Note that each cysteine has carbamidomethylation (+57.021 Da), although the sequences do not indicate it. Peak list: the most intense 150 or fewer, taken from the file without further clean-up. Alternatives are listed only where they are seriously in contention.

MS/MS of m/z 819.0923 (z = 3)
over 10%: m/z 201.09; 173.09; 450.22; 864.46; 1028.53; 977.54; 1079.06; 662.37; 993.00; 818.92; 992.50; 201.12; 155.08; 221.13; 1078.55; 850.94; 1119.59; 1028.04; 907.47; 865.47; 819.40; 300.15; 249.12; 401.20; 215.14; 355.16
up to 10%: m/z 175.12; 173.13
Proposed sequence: AEVTAGNLVNSGETLLTTLVSTDK and a sodium ion in place of a proton (+21.982 Da), position not fixed by the fragments [0.40]
Neutral mass: 2454.255 Da
Peak labels: 201.09 b2, 173.09 a2, 450.22 y4, 864.46 y8, 977.54 y9, 1079.06 y21²⁺ isotope, 662.37 y6, 993.00 y19²⁺ isotope, 992.50 y19²⁺, 201.12 int(VT), 1078.55 y21²⁺, 1119.59 y22-NH3²⁺, 1028.04 y20²⁺, 865.47 y8 isotope, 300.15 b3, 401.20 b4, 215.14 int(TL), 173.13 int(VT-CO)

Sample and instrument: The sample was obtained from Pseudomonas aeruginosa PAO1. Proteomic study of how zinc availability affects Pseudomonas aeruginosa, comparing cultures grown in M9 minimal medium with or without 14.2 µM added Zn2+. Strain MPAO1 and a cntM knockout unable to make the zinc-complexing metabolite pseudopaline were used, with biological triplicates analysed by both DDA and DIA. Conditions of this sample: material: cells; medium: M9 minimal medium; time: 16 h (mid-log phase). The proteins were cleaved with trypsin. The experiment used Q Exactive as its mass spectrometer.